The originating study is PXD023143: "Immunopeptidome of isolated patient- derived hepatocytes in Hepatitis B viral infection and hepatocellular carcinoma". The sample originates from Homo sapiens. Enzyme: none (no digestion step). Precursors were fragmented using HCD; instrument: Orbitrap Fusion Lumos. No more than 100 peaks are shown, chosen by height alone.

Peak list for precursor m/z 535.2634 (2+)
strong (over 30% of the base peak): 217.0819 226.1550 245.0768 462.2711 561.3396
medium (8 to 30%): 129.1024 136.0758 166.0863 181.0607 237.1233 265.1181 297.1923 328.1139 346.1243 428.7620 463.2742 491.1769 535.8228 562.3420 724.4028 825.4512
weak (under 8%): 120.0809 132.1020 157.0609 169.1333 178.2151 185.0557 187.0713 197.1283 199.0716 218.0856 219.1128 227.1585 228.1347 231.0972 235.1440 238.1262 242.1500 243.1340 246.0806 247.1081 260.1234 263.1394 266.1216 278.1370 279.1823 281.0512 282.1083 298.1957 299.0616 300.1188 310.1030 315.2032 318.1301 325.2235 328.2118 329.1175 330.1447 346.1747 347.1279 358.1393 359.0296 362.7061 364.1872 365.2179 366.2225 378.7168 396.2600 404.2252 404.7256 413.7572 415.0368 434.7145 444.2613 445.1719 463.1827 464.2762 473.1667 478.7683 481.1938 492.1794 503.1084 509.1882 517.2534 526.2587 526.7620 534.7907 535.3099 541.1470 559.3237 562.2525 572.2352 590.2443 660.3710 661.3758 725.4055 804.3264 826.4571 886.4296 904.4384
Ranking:
- DETYVPKAF | high
Molecular formula: C50H72N10O16
Calculated monoisotopic mass: 1068.5128 Da
Precursor error: -0.5 ppm
Share of listed intensity explained: 80%
Cleavages seen: 7 of 8
Source protein: Albumin (ALB, P02769)
Location: 517-525
Species: Bos taurus
Measured neutral mass: 1068.512 Da
Fragment ions: y1 +F 166.0863; y2 +A 237.1233; y3 +K 365.2179; y4 +P 462.2711; y5 +V 561.3396; y6 +Y 724.4028; y6 2+ 362.7061; y7 +T 825.4512; b2 +DE 245.0768; b3 +T 346.1243; b4 +Y 509.1882; b8 904.4384; y2-H2O 219.1128; y4-H2O 444.2613; y7-H2O 2+ 404.2252; b3-H2O 328.1139; b4-H2O 491.1769; b5-H2O 590.2443; b8-H2O 886.4296; a2 217.0819; a3 318.1301; a4 481.1938; p-H2O 2+ 526.2587; internal VP-CO 169.1333; internal VP 197.1283; internal PK 226.1550; internal ET 231.0972; internal YV-CO 235.1440; internal TY-H2O 247.1081; internal YV 263.1394; internal TY 265.1181; internal PKA 297.1923; internal VPK 325.2235; internal TYV-H2O 346.1747; internal TYV 364.1872; internal VPKA 396.2600; Imm-F 120.0809; Imm-Y 136.0758; a2 M+1 218.0856; internal PK M+1 227.1585; y2 M+1 238.1262; b2 M+1 246.0806; internal TY M+1 266.1216; internal PKA M+1 298.1957; b3-H2O M+1 329.1175; b3 M+1 347.1279; y3 M+1 366.2225; y7-H2O 2+ M+1 404.7256; y4 M+1 463.2742; y4 M+2 464.2762; b4-H2O M+1 492.1794; p-H2O 2+ M+1 526.7620; y5 M+1 562.3420; y6 M+1 725.4055; y7 M+1 826.4571